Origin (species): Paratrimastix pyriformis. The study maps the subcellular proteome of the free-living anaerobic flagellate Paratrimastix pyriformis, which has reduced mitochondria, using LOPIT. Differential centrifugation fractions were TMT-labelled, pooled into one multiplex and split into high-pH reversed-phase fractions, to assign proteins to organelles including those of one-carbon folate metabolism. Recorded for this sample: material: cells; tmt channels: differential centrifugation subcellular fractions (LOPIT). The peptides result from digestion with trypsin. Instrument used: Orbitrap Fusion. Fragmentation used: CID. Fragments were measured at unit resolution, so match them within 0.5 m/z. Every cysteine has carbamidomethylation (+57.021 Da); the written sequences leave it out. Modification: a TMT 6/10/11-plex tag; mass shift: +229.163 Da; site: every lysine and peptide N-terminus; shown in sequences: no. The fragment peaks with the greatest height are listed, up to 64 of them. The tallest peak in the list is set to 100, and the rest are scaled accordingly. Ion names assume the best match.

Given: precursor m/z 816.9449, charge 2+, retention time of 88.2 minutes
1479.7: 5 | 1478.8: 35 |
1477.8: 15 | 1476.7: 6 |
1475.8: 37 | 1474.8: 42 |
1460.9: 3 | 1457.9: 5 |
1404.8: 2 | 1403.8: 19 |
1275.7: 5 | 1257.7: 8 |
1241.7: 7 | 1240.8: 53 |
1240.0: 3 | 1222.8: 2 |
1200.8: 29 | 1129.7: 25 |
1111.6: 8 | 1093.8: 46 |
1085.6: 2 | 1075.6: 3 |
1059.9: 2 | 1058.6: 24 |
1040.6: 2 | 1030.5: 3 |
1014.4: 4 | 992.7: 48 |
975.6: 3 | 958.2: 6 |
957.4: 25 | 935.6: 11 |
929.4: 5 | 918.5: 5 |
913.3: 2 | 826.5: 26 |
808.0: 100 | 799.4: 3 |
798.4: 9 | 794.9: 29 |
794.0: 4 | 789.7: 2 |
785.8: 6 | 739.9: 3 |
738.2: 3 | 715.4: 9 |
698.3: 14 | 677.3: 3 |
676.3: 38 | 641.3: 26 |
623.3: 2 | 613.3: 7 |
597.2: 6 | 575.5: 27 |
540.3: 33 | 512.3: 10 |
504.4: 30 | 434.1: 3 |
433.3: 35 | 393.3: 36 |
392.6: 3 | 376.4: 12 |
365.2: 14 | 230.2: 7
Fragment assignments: y1 at 376.4, y2 at 433.3, y3 at 504.4, y4 at 575.5, y5 at 676.3, y7 at 935.6, y8 at 992.7, y9 at 1093.8, y10 at 1240.8, b1 at 393.3, b2 at 540.3, b3 at 641.3, b4 at 698.3, b5 at 826.5, b6 at 957.4, b7 at 1058.6, b8 at 1129.7, b9 at 1200.8, b10 at 1257.7, y7-17 at 918.5, y8-17 at 975.6, y9-18 at 1075.6, y10-18 at 1222.8, b3-18 at 623.3, b7-18 at 1040.6, b8-18 at 1111.6, a1 at 365.2, a2 at 512.3, a3 at 613.3, a5 at 798.4, a7 at 1030.5, p-18^2 at 808.0, y5 iso1 at 677.3, y10 iso1 at 1241.7
Assignment: YFTGQMTAAGK (0.99)
Elemental formula: C68[13C]8H119N15[15N]2O20S
Share of listed intensity explained: 72%
Cleavages seen: 10 of 10
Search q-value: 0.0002
Observed mass: 1631.875 Da